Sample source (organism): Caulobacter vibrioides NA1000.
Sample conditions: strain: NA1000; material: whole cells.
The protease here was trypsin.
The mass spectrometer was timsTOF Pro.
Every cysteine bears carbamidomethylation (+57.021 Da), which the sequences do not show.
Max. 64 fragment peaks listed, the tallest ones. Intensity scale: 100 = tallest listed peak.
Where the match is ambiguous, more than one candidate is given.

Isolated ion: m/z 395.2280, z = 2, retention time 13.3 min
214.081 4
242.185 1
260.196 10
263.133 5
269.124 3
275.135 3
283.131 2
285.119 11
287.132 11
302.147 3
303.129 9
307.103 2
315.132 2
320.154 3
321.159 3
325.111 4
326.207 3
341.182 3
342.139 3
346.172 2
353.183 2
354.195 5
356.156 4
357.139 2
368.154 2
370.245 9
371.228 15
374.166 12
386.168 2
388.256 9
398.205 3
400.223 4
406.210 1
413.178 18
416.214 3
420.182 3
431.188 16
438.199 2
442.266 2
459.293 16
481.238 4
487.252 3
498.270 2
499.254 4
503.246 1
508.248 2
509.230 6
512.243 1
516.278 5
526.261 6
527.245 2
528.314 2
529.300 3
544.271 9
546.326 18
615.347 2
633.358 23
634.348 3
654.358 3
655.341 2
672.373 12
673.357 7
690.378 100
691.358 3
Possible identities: {"VGSSAQIK": "99%"}
Theoretical neutral mass: 788.4392 Da
Mass error: +2.8 ppm
Explained intensity: 58%
Cleavages seen: 6 of 7
Observed mass: 788.441 Da
Residues whose order the peaks leave open: I7-K8
Ions assigned: y2-H2O (242.185), y2 (260.196), int(GSSA) (303.129), y3-H2O (370.245), y3-NH3 (371.228), int(SSAQ) (374.166), y3 (388.256), int(SAQI) (400.223), y4-NH3 (442.266), y4 (459.293), b6-H2O (512.243), y5-H2O (528.314), y5-NH3 (529.300), y5 (546.326), y6-H2O (615.347), y6 (633.358), y7-H2O (672.373), y7-NH3 (673.357), y7 (690.378)